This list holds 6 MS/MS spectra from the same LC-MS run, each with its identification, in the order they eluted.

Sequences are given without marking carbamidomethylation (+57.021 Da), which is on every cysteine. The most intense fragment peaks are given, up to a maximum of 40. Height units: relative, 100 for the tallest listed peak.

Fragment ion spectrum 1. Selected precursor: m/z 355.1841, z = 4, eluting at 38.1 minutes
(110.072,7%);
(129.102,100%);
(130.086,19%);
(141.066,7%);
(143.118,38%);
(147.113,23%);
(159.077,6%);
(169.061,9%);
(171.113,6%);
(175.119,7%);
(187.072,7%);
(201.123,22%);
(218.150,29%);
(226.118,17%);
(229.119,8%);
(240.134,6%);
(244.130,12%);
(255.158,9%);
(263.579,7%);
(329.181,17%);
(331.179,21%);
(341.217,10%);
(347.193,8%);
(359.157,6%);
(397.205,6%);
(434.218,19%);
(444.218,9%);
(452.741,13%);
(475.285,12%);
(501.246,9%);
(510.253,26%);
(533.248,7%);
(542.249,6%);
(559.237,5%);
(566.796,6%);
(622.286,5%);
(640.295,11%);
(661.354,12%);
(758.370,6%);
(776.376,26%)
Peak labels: 147.113 -> y1 +K; 218.150 -> y2 +A; 347.193 -> y3 +E; 475.285 -> y4 +K; 661.354 -> y6 +GE; 331.179 -> y6²⁺; 776.376 -> y7 +D; 452.741 -> y8²⁺ +K; 510.253 -> y9²⁺ +D; 566.796 -> y10²⁺ +L; 397.205 -> y11³⁺ +G; 229.119 -> b2 +VE; 129.102 -> y1-H2O; 130.086 -> y1-NH3; 329.181 -> y3-H2O; 758.370 -> y7-H2O; 501.246 -> y9-H2O²⁺; 201.123 -> a2; 143.118 -> int GL-CO; 159.077 -> int EG-CO; 169.061 -> int EG-H2O; 171.113 -> int GL; 187.072 -> int EG; 244.130 -> int DK; 359.157 -> int DKD
Best match: VEGLDKDGEKEAK
Match confidence: 99%
Close rivals: n/a
Modified residues: none
Matched intensity: 77%
Protein's organism: Mus musculus

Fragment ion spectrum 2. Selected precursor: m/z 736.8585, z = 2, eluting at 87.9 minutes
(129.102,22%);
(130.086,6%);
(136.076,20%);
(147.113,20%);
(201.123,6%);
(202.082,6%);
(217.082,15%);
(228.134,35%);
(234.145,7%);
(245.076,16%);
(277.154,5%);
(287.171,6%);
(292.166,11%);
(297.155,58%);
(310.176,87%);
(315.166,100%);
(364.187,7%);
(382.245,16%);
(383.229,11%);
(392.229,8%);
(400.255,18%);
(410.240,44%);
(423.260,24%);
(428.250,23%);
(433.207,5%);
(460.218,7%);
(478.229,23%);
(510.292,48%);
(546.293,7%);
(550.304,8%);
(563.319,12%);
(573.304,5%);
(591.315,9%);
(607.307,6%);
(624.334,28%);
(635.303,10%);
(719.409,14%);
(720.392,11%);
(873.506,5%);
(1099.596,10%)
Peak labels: 147.113 -> y1 +K; 234.145 -> y2 +S; 873.506 -> y8; 1099.596 -> y10 +PE; 550.304 -> y10²⁺; 245.076 -> b2 +DE; 129.102 -> y1-H2O; 130.086 -> y1-NH3; 400.255 -> y4-H2O; 428.250 -> y8-H2O²⁺; 217.082 -> a2
Best match: DEEPEDINIAISK
Match confidence: 90%
Close rivals: n/a
Modified residues: none
Matched intensity: 19%

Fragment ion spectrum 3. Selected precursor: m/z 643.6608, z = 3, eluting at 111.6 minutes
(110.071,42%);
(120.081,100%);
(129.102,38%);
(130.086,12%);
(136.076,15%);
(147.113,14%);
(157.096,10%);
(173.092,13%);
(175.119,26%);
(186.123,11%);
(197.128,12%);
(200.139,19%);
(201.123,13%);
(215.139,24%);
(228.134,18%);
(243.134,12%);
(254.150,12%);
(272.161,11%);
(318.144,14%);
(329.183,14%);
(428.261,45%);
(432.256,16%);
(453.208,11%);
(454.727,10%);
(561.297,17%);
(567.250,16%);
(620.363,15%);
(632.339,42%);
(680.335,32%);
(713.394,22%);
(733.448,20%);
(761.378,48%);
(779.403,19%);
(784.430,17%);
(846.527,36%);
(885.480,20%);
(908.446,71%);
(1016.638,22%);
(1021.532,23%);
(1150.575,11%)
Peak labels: 175.119 -> y1 +R; 432.256 -> y3 +KE; 561.297 -> y4 +E; 632.339 -> y5 +A; 761.378 -> y6 +E; 1150.575 -> y9 +ELF; 453.208 -> b4; 567.250 -> b5 +N; 680.335 -> b6 +L; 779.403 -> b7 +V; 908.446 -> b8 +E; 454.727 -> b8²⁺; 1021.532 -> b9 +L; 200.139 -> int NL-CO; 215.139 -> int EL-CO; 228.134 -> int NL; 243.134 -> int EL; 110.071 -> immonium H; 120.081 -> immonium F
Best match: SDLHNLVELFEAEKER
Match confidence: 99%
Close rivals: n/a
Modified residues: none
Matched intensity: 59%
Protein's organism: Mus musculus
Likely also present: ATVGILITTIASK, 2+, precursor 644.40. Ions: 147.113 -> y1; 173.092 -> b2; 272.161 -> b3; 329.183 -> b4; 620.363 -> y6; 733.448 -> y7; 846.527 -> y8; 1016.638 -> y10

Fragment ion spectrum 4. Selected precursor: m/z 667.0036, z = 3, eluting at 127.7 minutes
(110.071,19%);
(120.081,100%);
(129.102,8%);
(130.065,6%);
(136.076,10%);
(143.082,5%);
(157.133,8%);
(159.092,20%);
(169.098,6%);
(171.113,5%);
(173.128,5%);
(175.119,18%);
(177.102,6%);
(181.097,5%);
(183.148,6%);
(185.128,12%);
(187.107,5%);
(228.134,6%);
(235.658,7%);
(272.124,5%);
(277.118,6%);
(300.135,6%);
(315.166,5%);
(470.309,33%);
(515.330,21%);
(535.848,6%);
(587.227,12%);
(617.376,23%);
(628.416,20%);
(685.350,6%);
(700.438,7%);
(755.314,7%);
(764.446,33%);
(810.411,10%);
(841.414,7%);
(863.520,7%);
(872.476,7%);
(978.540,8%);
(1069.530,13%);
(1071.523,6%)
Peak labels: 175.119 -> y1 +R; 470.309 -> y4 +PVV; 235.658 -> y4²⁺; 617.376 -> y5 +F; 764.446 -> y6 +F; 863.520 -> y7 +V; 978.540 -> y8 +D; 169.098 -> int PA; 272.124 -> int PSS; 587.227 -> int PSSEAD; 120.081 -> immonium F
Best match: FSFPAPSSEADVFFPVVR
Match confidence: 90%
Close rivals: n/a
Modified residues: none
Matched intensity: 50%
Protein's organism: Mus musculus
Likely also present: IQDRQEAIDWLLGLAVR, 3+, precursor 666.04. Ions: 515.330 -> y5; 628.416 -> y6; 841.414 -> b7; 1069.530 -> b9

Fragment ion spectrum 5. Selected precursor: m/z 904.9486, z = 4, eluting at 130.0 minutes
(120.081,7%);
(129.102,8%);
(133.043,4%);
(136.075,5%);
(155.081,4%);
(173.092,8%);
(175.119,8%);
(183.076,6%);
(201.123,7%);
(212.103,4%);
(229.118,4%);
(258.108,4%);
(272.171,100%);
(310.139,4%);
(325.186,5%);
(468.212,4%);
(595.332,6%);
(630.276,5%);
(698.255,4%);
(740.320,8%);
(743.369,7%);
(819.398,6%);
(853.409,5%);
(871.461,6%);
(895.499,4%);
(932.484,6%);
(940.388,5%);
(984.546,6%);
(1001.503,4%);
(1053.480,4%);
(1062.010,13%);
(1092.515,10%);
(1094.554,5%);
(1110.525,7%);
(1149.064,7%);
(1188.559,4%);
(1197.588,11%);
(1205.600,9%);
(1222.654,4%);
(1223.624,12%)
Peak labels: 175.119 -> y1 +R; 272.171 -> y2 +P; 743.369 -> y6; 871.461 -> y7 +K; 984.546 -> y8 +L; 1149.064 -> y20²⁺; 1197.588 -> y21²⁺ +P; 258.108 -> b3 +EAG; 1110.525 -> b10; 183.076 -> b2-H2O; 468.212 -> b5-H2O; 819.398 -> b8-H2O; 932.484 -> b9-H2O; 1092.515 -> b10-H2O; 1205.600 -> b11-H2O; 173.092 -> a2; 201.123 -> int LD-CO; 229.118 -> int LD; 310.139 -> int PPD; 133.043 -> immonium C(cam)
Best match: EAGLDITHICLPPDSGEDEIIDEILKINEDPR
Match confidence: 90%
Close rivals: n/a
Modified residues: only the fixed ones
Matched intensity: 66%
Protein's organism: Mus musculus

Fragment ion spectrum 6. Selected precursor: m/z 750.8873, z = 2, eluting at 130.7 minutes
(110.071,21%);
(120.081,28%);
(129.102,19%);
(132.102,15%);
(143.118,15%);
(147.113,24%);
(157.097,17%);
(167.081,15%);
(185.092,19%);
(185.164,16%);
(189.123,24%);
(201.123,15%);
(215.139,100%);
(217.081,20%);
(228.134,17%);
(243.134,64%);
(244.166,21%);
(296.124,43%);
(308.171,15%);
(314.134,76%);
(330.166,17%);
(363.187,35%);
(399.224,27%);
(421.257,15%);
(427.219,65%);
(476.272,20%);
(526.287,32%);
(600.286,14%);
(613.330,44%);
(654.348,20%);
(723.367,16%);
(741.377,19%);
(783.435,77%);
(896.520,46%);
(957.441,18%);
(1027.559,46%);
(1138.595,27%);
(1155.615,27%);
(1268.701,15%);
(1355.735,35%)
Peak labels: 132.102 -> y1 +L; 189.123 -> y2 +G; 600.286 -> b5; 957.441 -> b8 +LED; 185.164 -> a2
Best match: VLEEELEDLELGL
Match confidence: 90%
Close rivals: n/a
Modified residues: none
Matched intensity: 7%
Protein's organism: Mus musculus
Likely also present: IEPSEIVQSLQMLGLHISEK, 3+, precursor 751.07. Ions: 147.113 -> y1; 243.134 -> b2; 363.187 -> y3; 427.219 -> b4; 476.272 -> y4; 613.330 -> y5; 783.435 -> y7; 896.520 -> y8; 1027.559 -> y9; 1155.615 -> y10; 1268.701 -> y11; 1355.735 -> y12

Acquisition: The analysed material came from Mus musculus. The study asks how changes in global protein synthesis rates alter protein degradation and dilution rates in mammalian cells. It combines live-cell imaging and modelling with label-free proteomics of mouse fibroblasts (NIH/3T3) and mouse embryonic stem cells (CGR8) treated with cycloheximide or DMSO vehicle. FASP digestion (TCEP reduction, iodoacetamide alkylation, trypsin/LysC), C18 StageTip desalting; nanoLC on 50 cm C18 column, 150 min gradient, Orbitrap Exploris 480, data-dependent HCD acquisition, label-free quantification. Proteolysis: trypsin. The instrument was Orbitrap Exploris 480, and the fragmentation method was HCD.